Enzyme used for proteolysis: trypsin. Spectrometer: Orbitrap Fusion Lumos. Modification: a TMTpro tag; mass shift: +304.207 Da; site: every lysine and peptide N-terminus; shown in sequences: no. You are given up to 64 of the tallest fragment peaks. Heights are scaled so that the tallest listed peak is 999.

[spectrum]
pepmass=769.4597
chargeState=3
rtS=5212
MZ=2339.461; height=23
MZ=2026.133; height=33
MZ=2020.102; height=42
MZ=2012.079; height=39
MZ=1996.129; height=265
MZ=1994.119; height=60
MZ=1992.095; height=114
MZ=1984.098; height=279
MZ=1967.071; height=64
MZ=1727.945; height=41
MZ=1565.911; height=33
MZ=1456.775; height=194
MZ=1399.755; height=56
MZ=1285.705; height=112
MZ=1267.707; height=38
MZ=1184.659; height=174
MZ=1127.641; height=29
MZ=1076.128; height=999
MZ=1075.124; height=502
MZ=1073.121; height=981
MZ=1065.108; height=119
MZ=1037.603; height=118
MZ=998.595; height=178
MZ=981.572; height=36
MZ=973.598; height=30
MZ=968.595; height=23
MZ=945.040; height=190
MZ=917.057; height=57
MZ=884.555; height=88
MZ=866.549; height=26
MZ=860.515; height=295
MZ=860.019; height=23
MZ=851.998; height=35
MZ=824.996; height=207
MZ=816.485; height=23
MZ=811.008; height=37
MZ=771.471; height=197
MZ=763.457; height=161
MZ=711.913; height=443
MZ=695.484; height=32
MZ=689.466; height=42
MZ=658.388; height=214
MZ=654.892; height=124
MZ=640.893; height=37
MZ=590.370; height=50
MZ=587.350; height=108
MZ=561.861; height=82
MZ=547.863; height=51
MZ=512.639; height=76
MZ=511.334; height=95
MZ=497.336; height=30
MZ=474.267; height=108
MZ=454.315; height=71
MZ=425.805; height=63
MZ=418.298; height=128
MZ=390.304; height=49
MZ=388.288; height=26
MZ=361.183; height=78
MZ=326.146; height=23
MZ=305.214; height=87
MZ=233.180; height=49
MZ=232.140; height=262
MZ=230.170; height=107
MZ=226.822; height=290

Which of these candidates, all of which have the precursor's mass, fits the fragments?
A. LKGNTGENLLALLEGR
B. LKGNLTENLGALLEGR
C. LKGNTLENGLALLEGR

Candidate A: LKGNTGENLLALLEGR. The counts of b and y ions that match are 26 for A, 17 for B and 20 for C.

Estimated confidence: confident
Peak identities: 232.14 = y2, 361.18 = y3, 474.27 = y4, 587.35 = y5, 658.39 = y6, 771.47 = y7, 884.56 = y8, 998.60 = y9, 1127.64 = y10, 1184.66 = y11, 1285.71 = y12, 1399.76 = y13, 1456.78 = y14, 945.04 = y15^2, 418.30 = b1, 425.81 = b2^2, 454.32 = b3^2, 511.33 = b4^2, 561.86 = b5^2, 590.37 = b6^2, 654.89 = b7^2, 711.91 = b8^2, 825.00 = b10^2, 860.52 = b11^2, 917.06 = b12^2, 973.60 = b13^2, 866.55 = y8-H2O, 981.57 = y9-NH3, 1267.71 = y12-H2O, 816.49 = b10-NH3^2, 852.00 = b11-NH3^2, 390.30 = a1, 763.46 = parent-H2O^3, 305.21 = whole tag